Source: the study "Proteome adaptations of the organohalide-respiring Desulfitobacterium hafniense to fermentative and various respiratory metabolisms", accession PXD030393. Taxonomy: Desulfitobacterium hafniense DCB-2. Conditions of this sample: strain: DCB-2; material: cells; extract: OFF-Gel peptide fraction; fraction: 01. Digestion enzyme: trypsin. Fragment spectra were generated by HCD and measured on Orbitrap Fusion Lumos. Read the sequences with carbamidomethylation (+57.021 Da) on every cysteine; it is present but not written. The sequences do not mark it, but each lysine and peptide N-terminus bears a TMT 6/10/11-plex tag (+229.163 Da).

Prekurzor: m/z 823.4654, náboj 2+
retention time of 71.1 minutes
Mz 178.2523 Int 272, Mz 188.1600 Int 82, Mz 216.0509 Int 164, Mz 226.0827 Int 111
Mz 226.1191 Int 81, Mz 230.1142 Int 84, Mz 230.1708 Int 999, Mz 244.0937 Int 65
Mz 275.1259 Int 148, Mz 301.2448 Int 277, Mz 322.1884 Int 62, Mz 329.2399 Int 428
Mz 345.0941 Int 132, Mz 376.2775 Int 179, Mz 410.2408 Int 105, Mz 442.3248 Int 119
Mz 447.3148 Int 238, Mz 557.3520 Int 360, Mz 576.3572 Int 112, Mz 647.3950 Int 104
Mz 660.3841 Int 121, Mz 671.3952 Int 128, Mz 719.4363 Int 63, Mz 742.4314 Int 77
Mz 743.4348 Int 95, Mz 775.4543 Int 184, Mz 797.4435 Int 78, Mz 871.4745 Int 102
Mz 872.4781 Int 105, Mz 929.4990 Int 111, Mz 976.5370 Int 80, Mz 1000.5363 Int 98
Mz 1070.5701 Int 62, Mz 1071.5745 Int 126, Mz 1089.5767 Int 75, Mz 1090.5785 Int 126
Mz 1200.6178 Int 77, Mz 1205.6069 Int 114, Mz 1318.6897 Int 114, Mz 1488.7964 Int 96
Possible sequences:
1) VIDNAQ(+0.98)GAAEAK | firm
PTMs: deamidation on Q6 | Molecular formula: C65[13C]8H122N16[15N]2O24 | Precursor mass error: +4.5 ppm | Bonds covered: 10 of 11 | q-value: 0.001 | Organism: Desulfitobacterium hafniense | Order not shown by the fragments: G7-A8
Peak identities:
Mz 178.2523 Int 272 <none>, Mz 188.1600 Int 82 <none>, Mz 216.0509 Int 164 <none>, Mz 226.0827 Int 111 <none>
Mz 226.1191 Int 81 <none>, Mz 230.1142 Int 84 <none>, Mz 230.1708 Int 999 <intact tag>, Mz 244.0937 Int 65 <none>
Mz 275.1259 Int 148 <none>, Mz 301.2448 Int 277 <a(1)>, Mz 322.1884 Int 62 <none>, Mz 329.2399 Int 428 <b(1)>
Mz 345.0941 Int 132 <none>, Mz 376.2775 Int 179 <y(1)>, Mz 410.2408 Int 105 <none>, Mz 442.3248 Int 119 <b(2)>
Mz 447.3148 Int 238 <y(2)>, Mz 557.3520 Int 360 <b(3)>, Mz 576.3572 Int 112 <y(3)>, Mz 647.3950 Int 104 <y(4)>
Mz 660.3841 Int 121 <none>, Mz 671.3952 Int 128 <b(4)>, Mz 719.4363 Int 63 <none>, Mz 742.4314 Int 77 <b(5)>
Mz 743.4348 Int 95 <none>, Mz 775.4543 Int 184 <y(6)>, Mz 797.4435 Int 78 <none>, Mz 871.4745 Int 102 <b(6)>
Mz 872.4781 Int 105 <b(6) iso1>, Mz 929.4990 Int 111 <none>, Mz 976.5370 Int 80 <none>, Mz 1000.5363 Int 98 <none>
Mz 1070.5701 Int 62 <b(9)>, Mz 1071.5745 Int 126 <y(9)-H2O>, Mz 1089.5767 Int 75 <y(9)>, Mz 1090.5785 Int 126 <none>
Mz 1200.6178 Int 77 <none>, Mz 1205.6069 Int 114 <none>, Mz 1318.6897 Int 114 <none>, Mz 1488.7964 Int 96 <none>